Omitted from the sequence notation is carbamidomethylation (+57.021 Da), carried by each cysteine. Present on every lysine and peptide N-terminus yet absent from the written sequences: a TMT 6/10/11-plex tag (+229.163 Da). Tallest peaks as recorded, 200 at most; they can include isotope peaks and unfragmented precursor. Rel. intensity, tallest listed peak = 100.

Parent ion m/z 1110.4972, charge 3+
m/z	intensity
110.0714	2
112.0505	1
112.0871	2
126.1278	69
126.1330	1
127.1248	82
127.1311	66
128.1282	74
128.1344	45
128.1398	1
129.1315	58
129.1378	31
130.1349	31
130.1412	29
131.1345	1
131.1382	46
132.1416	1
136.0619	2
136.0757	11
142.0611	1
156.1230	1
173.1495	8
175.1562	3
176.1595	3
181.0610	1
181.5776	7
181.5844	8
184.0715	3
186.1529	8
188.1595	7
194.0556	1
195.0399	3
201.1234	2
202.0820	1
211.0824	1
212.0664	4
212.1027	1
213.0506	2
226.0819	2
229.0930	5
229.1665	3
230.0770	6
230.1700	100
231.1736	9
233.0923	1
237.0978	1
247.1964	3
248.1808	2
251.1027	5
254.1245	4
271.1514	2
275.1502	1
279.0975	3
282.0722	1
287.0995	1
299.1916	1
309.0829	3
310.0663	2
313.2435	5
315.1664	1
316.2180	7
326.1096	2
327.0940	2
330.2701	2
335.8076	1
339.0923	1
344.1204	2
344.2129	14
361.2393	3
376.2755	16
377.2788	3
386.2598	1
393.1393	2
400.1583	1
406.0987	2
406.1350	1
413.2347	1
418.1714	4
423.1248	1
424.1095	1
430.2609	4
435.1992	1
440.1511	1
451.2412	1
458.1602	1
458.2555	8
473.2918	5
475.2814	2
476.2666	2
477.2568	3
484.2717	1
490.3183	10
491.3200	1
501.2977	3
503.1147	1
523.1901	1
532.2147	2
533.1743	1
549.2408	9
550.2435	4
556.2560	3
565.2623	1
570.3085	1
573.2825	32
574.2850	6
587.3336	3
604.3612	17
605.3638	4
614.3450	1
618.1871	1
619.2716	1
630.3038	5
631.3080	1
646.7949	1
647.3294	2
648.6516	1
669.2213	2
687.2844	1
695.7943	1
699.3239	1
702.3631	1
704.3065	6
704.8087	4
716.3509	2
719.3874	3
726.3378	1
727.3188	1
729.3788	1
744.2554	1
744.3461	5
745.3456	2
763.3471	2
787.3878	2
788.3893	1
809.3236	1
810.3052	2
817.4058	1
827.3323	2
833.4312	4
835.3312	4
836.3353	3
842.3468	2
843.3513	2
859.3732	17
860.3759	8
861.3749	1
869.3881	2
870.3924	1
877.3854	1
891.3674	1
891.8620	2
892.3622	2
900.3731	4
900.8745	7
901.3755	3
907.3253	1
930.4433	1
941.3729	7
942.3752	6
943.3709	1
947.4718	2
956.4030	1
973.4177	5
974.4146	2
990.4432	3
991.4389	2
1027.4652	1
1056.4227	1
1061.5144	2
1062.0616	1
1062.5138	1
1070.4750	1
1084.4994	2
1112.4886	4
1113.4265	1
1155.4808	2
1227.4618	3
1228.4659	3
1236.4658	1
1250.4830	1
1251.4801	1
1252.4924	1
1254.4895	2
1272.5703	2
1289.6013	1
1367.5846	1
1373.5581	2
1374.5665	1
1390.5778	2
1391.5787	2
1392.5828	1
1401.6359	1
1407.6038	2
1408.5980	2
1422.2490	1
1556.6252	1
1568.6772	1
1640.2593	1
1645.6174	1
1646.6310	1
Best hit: NNDGNDNRYDYNDLQNNNNNDNNK
Match confidence: 0.99
PTMs: only the fixed ones; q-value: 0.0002; Protein match: Uncharacterized membrane protein (PF07_0086, Q8IBP1); Position in protein: 174-197; Species: Plasmodium falciparum; Precursor neutral mass: 3328.470 Da; Order not fixed by the main ion series: Y11-D13, L14-Q15
Explained peaks:
- tag ion, 230.17
- tag reporter, 127.12
- tag reporter, 128.13
- tag reporter, 126.13
- tag reporter, 127.13
- tag reporter, 129.13
- tag reporter, 131.14
- tag reporter, 128.13
- b3, 573.28
- tag reporter, 129.14
- tag reporter, 130.13
- tag reporter, 130.14
- b6, 859.37
- y3, 604.36
- y1, 376.28
- b1, 344.21
- Y immonium, 136.08
- y2, 490.32
- internal DNRY, 549.24
- tag ion+i, 231.17
- b2, 458.26
- b6+i, 860.38
- a1, 316.22
- b13^2+i, 900.87
- b10^2, 704.31
- b3+i, 574.29
- b5, 744.35
- b4, 630.30
- b7, 973.42
- y2-NH3, 473.29
- a2, 430.26
- b10^2+i, 704.81
- b8-NH3, 1112.49
- y3+i, 605.36
- y5, 833.43
- internal DNRY+i, 550.24
- b13^2, 900.37
- y4, 719.39
- y3-NH3, 587.33
- y1+i, 377.28
- b3-NH3, 556.26
- b13^2+2i, 901.38
- b10, 1407.60
- y6, 947.47
- b6-NH3, 842.35
- a5, 716.35
- b6-NH3+i, 843.35
- b5+i, 745.35
- b10-NH3, 1390.58
- internal DYN, 393.14
- b10+i, 1408.60
- b7+i, 974.41
- y9-NH3, 1272.57
- internal NDN, 344.12
- b13-NH3^2+i, 892.36
- y7, 1061.51
- b13-NH3^2, 891.86
- b10-NH3+i, 1391.58
- R-NH3 immonium, 112.09
- tag reporter, 131.13
- b4+i, 631.31
- y4-NH3, 702.36
- y7+i, 1062.51
- b5-NH3, 727.32
- y9, 1289.60
- internal RYD, 435.20
- y2+i, 491.32
- b6+2i, 861.37
- internal NNND, 458.16
- y6-NH3, 930.44
- tag reporter+i, 132.14
- b8^2, 565.26
- tag reporter, 128.14
- b9^2, 646.79
- tag reporter, 126.13
- b10-NH3+2i, 1392.58
- b13-H2O^2, 891.37
- internal NDG, 287.10
- b10-NH3^2, 695.79
- b5-H2O, 726.34

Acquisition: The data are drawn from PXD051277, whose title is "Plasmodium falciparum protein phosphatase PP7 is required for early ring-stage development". The analysed material came from Plasmodium falciparum 3D7. Conditions of this sample: strain: 3D7 DiCre PP7-HA:loxP; material: schizonts (saponin-lysed parasite pellet); medium: RPMI 1640 with Albumax II in human erythrocytes; extract: SMOAC phosphopeptide enrichment, basic reversed-phase fractionation; tmt channels: vehicle (DMSO) vs rapamycin-induced PP7 disruption, 5 each; fraction: fraction 4. For digestion, trypsin was used. Peptides were fragmented with HCD and the spectra were recorded on Orbitrap Eclipse.